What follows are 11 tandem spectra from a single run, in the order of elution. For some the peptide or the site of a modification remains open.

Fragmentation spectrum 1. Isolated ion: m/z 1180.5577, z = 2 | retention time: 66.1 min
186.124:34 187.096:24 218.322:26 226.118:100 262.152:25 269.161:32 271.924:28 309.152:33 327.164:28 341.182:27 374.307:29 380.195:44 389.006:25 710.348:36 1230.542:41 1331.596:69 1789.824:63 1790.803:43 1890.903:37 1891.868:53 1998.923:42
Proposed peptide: GPAATATGGGSSITSTSASSPTSYSR at M+1
Posterior probability: 0.90
Formula: C95H155N29O41
Calculated mass: 2358.0935 Da
From protein: Uncharacterized protein (CHLRE_08g367250v5, A0A2K3DGY1)
Labelled peaks: 226.118 b3 | 262.152 y2 | 341.182 int. PAAT | 380.195 b5-H2O | 710.348 y6 | 1230.542 y12 | 1331.596 y13 | 1789.824 y19 | 1890.903 y20

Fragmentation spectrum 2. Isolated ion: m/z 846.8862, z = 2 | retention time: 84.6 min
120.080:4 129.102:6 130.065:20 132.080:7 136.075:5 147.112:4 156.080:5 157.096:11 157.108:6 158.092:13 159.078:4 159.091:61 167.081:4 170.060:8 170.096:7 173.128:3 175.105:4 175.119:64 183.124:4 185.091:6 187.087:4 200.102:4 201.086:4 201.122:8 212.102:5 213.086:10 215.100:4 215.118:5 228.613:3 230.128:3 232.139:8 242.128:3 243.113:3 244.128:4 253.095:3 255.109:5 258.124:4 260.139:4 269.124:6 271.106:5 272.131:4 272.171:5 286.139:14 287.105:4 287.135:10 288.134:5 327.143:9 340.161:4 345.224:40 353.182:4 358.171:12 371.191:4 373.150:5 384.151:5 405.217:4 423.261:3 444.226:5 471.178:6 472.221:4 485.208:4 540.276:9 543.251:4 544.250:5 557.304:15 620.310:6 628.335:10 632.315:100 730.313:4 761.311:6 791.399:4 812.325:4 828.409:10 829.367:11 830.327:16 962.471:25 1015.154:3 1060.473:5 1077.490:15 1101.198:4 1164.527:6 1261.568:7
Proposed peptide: WTGSPSN[+0.9840]GNYAPDLGR
Posterior probability: 0.98
Formula: C73H105N21O26
Calculated mass: 1691.7540 Da
From protein: Uncharacterized protein (CHLRE_02g077850v5, A0A2K3E0A7)
Labelled peaks: 136.075 Y immonium | 157.096 int. SP-CO | 157.108 y1-H2O | 158.092 y1-NH3 | 159.078 int. TG | 159.091 W immonium | 167.081 int. SP-H2O | 175.119 y1 | 185.091 int. SP | 213.086 int. PD | 215.118 y2-NH3 | 232.139 y2 | 260.139 a2 | 286.139 int. DLG | 288.134 b2 | 327.143 b3-H2O | 345.224 y3 | 444.226 y8-H2O^2+ | 540.276 y5-NH3 | 557.304 y5 | 628.335 y6 | 791.399 y7 | 962.471 y9 | 1060.473 y10-NH3 | 1077.490 y10 | 1164.527 y11 | 1261.568 y12

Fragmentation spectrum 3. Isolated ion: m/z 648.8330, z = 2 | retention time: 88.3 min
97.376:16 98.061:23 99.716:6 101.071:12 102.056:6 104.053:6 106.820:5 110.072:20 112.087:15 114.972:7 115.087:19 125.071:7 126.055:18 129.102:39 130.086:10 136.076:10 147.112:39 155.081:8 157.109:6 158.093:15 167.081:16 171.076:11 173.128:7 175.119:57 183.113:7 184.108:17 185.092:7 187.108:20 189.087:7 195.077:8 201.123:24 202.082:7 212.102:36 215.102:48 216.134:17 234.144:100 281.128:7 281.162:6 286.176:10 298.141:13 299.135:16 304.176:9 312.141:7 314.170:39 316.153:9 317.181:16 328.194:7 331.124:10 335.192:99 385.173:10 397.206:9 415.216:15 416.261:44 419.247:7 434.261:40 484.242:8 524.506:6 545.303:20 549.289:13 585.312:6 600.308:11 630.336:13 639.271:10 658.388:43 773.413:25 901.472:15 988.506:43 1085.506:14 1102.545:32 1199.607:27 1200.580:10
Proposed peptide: PPNSQDLEAGIR
Posterior probability: 0.99
Formula: C54H89N17O20
Calculated mass: 1295.6470 Da
Labelled peaks: 101.071 Q immonium | 102.056 E immonium | 112.087 R-NH3 immonium | 157.109 y1-H2O | 158.093 y1-NH3 | 175.119 y1 | 281.162 a3 | 299.135 int. PNS | 314.170 int. LEA | 328.194 y3-NH3 | 331.124 int. SQD | 416.261 y4 | 545.303 y5 | 600.308 y11^2+ | 639.271 b6 | 658.388 y6 | 773.413 y7 | 901.472 y8 | 988.506 y9 | 1102.545 y10 | 1199.607 y11

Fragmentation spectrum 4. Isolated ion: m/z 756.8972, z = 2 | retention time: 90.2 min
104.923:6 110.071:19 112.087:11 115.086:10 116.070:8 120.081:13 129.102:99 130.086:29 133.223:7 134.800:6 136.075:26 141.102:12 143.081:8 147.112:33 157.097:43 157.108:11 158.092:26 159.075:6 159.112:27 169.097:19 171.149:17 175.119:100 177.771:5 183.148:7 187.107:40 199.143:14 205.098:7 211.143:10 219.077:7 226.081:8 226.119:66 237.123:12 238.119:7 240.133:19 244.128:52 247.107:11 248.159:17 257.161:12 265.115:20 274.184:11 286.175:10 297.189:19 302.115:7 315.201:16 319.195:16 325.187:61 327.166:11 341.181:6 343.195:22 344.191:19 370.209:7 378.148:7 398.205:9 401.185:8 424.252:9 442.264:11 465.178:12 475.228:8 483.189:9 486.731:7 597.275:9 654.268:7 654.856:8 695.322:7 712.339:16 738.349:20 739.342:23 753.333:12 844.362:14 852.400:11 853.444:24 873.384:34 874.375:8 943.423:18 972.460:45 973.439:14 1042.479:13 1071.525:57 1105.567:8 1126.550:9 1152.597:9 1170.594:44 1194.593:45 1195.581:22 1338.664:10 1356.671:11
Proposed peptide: GVSVVVVATSSADATK with a sodium ion in place of a proton (+21.982 Da); the site is not settled
Posterior probability: 0.90
Labelled peaks: 129.102 a2 | 130.086 y1-NH3 | 147.112 y1 | 157.097 b2 | 159.075 int. SA | 159.112 int. VS-CO | 169.097 int. VS-H2O | 171.149 int. VV-CO | 187.107 int. VS | 199.143 int. VV | 226.119 b3-H2O | 244.128 b3 | 248.159 y2 | 286.175 int. VSV | 315.201 a4 | 319.195 y3 | 325.187 b4-H2O | 343.195 b4 | 424.252 b5-H2O | 442.264 b5 | 486.731 y10^2+ | 873.384 y9 | 972.460 y10 | 1071.525 y11 | 1170.594 y12 | 1194.593 b13

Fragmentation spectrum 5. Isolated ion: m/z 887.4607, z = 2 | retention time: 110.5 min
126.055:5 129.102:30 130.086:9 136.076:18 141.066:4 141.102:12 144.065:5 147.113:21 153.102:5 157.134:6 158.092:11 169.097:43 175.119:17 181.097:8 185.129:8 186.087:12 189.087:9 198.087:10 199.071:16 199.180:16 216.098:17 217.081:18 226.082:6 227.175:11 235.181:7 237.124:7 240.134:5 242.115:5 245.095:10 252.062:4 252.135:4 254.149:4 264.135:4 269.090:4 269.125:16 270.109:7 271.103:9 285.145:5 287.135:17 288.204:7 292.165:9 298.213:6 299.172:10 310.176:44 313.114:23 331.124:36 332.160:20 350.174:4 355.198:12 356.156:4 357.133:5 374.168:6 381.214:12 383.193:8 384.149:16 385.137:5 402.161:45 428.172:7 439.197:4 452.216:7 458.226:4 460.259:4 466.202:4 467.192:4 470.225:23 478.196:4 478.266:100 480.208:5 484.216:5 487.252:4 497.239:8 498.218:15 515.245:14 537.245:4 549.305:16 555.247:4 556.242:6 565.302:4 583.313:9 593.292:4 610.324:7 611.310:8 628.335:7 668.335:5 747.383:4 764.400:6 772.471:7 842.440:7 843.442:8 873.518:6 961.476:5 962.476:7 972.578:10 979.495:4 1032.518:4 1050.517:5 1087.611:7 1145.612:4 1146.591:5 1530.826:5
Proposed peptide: unassigned

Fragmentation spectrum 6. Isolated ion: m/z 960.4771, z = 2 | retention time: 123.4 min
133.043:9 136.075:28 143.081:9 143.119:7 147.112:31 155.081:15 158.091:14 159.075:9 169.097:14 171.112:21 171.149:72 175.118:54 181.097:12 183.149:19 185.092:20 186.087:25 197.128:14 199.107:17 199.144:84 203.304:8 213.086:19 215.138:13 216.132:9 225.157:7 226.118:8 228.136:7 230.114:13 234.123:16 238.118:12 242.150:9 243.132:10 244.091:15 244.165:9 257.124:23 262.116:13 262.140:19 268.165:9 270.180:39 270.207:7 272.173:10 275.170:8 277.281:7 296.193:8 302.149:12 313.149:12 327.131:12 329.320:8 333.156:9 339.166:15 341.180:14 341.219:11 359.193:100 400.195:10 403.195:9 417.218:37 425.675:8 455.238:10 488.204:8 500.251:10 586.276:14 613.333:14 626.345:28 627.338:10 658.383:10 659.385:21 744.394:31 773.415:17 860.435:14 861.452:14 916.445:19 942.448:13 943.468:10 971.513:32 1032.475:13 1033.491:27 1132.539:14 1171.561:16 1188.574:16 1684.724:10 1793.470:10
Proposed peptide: VVAANFEGC[+57.0215]PTFGPLPDK at M+1
Posterior probability: 0.90
Could also be: VVAAN[+0.9840]FEGC[+57.0215]PTFGPLPDK (prob. 0.05)
A deamidated peptide is hard to tell from a heavier isotope of the unmodified one.
Formula: C87H131N21O26S
Calculated mass: 1917.9295 Da
Labelled peaks under the best match: 133.043 C(cam) immonium | 147.112 y1 | 171.149 a2 | 199.144 b2 | 242.150 int. VAA | 257.124 int. AAN | 262.140 y2 | 268.165 int. GPL | 270.180 b3 | 302.149 int. FGP | 333.156 int. ANF | 341.180 y3-H2O | 341.219 b4 | 359.193 y3 | 403.195 int. PTFG | 500.251 int. PTFGP | 586.276 y11-NH3^2+ | 613.333 int. PTFGPL | 626.345 y6 | 773.415 y7 | 971.513 y9 | 1171.561 y11-NH3 | 1188.574 y11

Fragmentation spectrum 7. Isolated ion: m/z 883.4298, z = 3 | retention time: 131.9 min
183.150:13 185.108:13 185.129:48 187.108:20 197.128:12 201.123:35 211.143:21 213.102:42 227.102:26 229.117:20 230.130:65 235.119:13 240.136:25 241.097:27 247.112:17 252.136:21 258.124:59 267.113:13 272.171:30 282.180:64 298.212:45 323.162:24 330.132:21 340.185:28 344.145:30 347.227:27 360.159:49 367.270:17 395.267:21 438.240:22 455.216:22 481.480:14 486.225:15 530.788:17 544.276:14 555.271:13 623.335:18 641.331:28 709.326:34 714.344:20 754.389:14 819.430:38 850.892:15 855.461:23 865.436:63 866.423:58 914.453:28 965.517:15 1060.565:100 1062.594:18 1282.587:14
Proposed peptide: WALDDVVM[+15.9949]SSEVTHPPKDFESLK at M+2
Posterior probability: 0.60
Labelled peaks: 230.130 a2 | 258.124 b2 | 344.145 int. LDD | 347.227 y3 | 486.225 b4 | 530.788 y9^2+ | 623.335 y5 | 641.331 y11-NH3^2+ | 714.344 int. PPKDFE | 1060.565 y9

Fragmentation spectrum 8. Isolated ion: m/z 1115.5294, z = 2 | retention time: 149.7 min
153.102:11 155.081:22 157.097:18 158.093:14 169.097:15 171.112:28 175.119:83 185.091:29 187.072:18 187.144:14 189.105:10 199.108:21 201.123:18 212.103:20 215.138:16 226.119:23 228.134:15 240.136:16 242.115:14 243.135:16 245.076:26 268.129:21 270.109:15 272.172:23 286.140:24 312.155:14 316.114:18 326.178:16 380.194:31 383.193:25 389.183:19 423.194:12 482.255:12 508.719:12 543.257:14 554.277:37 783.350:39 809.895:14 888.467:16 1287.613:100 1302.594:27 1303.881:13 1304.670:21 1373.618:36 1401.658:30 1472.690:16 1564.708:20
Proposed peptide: VADELTGAVAGLAYDNDTFMR at M+1
Posterior probability: 0.90
Formula: C96H149N25O34S
Calculated mass: 2228.0419 Da
From protein: Uncharacterized protein (CHLRE_10g430700v5, A0A2K3D9U8)
Labelled peaks: 153.102 b2-H2O | 158.093 y1-NH3 | 171.112 b2 | 175.119 y1 | 228.134 int. GAV | 268.129 b3-H2O | 286.140 b3 | 316.114 int. ADE | 554.277 y4 | 783.350 y6 | 1302.594 y11 | 1373.618 y12 | 1472.690 y13

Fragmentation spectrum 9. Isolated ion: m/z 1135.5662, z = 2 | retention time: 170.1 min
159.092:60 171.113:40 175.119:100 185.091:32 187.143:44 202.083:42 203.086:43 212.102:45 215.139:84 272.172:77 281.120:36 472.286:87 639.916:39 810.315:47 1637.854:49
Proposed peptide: TLMAQSIANLSGSNFFDISPR at M+1
Posterior probability: 0.35
Could also be: TLMAQSIAN[+0.9840]LSGSNFFDISPR (prob. 0.15); TLMAQ[+0.9840]SIANLSGSNFFDISPR (prob. 0.15); TLMAQSIANLSGSN[+0.9840]FFDISPR (prob. 0.05)
A deamidated peptide is hard to tell from a heavier isotope of the unmodified one.
Labelled peaks under the best match: 175.119 y1 | 185.091 int. SP | 187.143 a2 | 202.083 int. SN | 203.086 int. MA | 215.139 b2 | 272.172 y2 | 472.286 y4

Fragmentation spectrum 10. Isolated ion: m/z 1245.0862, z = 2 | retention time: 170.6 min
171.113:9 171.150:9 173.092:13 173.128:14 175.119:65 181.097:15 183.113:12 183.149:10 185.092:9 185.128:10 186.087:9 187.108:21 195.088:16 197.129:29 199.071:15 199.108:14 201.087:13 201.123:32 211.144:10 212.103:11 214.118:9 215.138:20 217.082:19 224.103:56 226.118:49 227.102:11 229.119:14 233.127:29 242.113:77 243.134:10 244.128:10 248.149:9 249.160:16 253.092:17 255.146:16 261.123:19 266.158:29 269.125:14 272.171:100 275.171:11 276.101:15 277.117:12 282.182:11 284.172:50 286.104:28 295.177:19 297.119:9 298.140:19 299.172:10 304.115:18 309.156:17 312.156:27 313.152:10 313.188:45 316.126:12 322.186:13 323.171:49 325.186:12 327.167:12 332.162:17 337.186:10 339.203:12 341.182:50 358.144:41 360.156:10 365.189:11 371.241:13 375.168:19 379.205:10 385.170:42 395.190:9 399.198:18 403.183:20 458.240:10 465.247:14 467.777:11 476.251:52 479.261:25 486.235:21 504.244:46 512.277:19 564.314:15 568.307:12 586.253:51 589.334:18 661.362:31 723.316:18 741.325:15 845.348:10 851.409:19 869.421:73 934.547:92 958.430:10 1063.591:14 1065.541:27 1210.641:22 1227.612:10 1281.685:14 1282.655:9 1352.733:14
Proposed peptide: PGSVYIWEFESEPVPMELDHK
Posterior probability: 0.90
Formula: C115H165N25O35S
Calculated mass: 2488.1621 Da
From protein: 5'-nucleotidase (CHLRE_03g180450v5, A0A2K3DXP6)
Labelled peaks: 214.118 a3 | 224.103 b3-H2O | 226.118 int. GSV-H2O | 242.113 b3 | 244.128 int. GSV | 266.158 y2-H2O | 284.172 y2 | 313.188 a4 | 323.171 b4-H2O | 341.182 b4 | 358.144 int. PME | 399.198 y3 | 476.251 a5 | 486.235 b5-H2O | 504.244 b5 | 512.277 y4 | 586.253 int. PMELD | 723.316 int. PMELDH | 851.409 y7-H2O | 869.421 y7 | 1065.541 y9

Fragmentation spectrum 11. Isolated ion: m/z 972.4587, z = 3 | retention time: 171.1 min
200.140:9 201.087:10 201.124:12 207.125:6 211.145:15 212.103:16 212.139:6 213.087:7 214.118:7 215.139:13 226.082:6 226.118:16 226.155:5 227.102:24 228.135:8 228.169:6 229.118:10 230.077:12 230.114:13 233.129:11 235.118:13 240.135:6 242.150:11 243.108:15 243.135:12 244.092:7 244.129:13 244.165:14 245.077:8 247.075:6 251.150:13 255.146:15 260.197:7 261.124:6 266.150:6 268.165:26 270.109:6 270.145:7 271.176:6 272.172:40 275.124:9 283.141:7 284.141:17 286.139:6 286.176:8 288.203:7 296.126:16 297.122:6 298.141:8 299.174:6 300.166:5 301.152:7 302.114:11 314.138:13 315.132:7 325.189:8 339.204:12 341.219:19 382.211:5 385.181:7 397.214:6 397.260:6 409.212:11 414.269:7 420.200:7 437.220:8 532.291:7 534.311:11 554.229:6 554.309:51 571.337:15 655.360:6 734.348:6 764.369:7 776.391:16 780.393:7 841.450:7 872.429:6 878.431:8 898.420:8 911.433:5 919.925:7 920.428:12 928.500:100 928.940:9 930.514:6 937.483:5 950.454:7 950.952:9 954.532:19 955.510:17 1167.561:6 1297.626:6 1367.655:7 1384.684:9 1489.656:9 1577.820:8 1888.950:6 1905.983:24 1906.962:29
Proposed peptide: ALTAAMDWLEANQMAEVEEFEHHLK at M+2
Posterior probability: 0.55
Could also be: ALTAAMDWLEAN[+0.9840]QMAEVEEFEHHLK at M+1 (prob. 0.25); ALTAAMDWLEANQ[+0.9840]MAEVEEFEHHLK at M+1 (prob. 0.05)
A deamidated peptide is hard to tell from a heavier isotope of the unmodified one.
Labelled peaks under the best match: 260.197 y2 | 268.165 b3-H2O | 286.176 b3 | 339.204 b4-H2O | 397.260 y3 | 534.311 y4 | 1167.561 y9 | 1367.655 y11

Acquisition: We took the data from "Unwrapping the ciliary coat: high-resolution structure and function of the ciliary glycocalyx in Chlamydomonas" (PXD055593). This one is from Chlamydomonas reinhardtii. Sample details: strain: M32; genotype: wild type; material: isolated cilia. The digestion used trypsin. Which instrument and fragmentation? Q Exactive HF and HCD.